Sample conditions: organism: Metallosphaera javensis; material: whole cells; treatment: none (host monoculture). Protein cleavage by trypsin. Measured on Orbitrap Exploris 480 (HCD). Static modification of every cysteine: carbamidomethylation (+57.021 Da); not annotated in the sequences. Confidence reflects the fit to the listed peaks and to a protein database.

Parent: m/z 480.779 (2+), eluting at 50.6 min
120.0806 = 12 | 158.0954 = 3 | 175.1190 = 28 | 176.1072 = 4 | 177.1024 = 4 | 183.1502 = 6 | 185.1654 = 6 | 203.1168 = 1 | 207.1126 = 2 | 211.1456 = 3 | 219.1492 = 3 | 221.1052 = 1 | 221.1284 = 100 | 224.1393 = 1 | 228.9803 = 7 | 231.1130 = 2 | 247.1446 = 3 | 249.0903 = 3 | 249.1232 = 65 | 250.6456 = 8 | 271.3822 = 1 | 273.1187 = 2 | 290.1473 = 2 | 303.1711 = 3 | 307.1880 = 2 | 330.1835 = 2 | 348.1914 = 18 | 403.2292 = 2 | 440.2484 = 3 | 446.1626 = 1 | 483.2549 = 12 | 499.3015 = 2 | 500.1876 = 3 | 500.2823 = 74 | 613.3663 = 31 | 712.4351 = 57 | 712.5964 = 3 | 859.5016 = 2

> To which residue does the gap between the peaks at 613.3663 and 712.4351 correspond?
The observed gap, 99.0688, agrees with the residue mass of valine (V), 99.0684.

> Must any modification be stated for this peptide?
No.

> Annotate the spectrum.
175.1190 = y(1) +R, 290.1473 = y(2) +D, 403.2292 = y(3) +I, 500.2823 = y(4) +P, 250.6456 = y(4)(2+), 613.3663 = y(5) +I, 307.1880 = y(5)(2+), 712.4351 = y(6) +V, 859.5016 = y(7) +F, 249.1232 = b(2) +TF, 348.1914 = b(3) +V, 273.1187 = y(2)-17, 483.2549 = y(4)-17, 231.1130 = b(2)-18, 330.1835 = b(3)-18, 221.1284 = a(2), 183.1502 = internal-IP-28, 211.1456 = internal-IP, 219.1492 = internal-FV-28, 247.1446 = internal-FV, 120.0806 = immonium F

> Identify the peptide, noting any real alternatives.
TFVIPIDR [99%]

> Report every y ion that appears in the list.
y1, y2, y3, y4, y5, y6 and y7.